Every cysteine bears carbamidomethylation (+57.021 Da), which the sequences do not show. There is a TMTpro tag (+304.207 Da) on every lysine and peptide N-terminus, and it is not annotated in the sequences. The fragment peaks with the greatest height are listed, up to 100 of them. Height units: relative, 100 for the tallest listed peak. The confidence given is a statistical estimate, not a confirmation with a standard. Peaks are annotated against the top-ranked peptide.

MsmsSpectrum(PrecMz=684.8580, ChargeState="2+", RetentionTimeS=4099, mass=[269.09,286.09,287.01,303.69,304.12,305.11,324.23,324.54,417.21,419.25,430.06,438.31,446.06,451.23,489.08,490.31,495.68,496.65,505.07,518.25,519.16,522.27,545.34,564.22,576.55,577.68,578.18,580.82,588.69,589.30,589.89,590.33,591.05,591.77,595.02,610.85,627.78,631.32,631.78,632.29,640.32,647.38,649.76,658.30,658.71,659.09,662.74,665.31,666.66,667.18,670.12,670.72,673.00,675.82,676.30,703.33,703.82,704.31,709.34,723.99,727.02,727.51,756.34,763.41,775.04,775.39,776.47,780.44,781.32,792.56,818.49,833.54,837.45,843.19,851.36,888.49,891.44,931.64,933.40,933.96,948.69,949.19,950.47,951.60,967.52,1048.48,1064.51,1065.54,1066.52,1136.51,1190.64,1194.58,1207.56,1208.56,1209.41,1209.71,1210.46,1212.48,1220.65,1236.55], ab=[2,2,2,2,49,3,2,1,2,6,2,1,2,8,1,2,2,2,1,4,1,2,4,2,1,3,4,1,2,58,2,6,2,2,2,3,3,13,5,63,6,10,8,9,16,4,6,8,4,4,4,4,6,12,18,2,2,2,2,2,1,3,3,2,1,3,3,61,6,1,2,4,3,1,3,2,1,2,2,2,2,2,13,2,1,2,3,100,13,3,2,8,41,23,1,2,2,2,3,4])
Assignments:
304.12: y2 +ER
589.30: y5 +GLD
704.31: y6 +D
851.36: y7 +F
518.25: b2 +NV
665.31: b3 +F
780.44: b4 +D
837.45: b5 +G
1065.54: b7 +LD
1194.58: b8 +E
647.38: b3-H2O
763.41: b4-NH3
950.47: y8 or b6
675.82: precursor-H2O^2
519.16: b2 13C
781.32: b4 13C
1066.52: b7 13C
Sequences that fit:
#1 NVFDGLDER - very high, 99%
Mods: only the fixed ones | Chemical formula: C53[13C]7H94N14[15N]2O20 | Mass error: +0.6 ppm | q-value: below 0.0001 | From protein: ABC transporter (Iron.B12.siderophore.hemin), periplasmic substrate-binding component (KY5_6810c, A0A291QJT4) | Location: 243-251 | Observed mass: 1367.701 Da | Stretches of unproven order: N1-V2, L6-D7

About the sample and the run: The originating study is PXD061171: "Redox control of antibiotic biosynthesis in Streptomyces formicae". The sample analysed here came from Streptomyces formicae. Sample conditions: material: whole-cell biomass; medium: SFM agar; time: 5 days growth. The digestion used trypsin. The peptide ions were fragmented by CID; the mass spectrometer was Orbitrap Eclipse. Expect fragment mass errors of up to 0.5 m/z.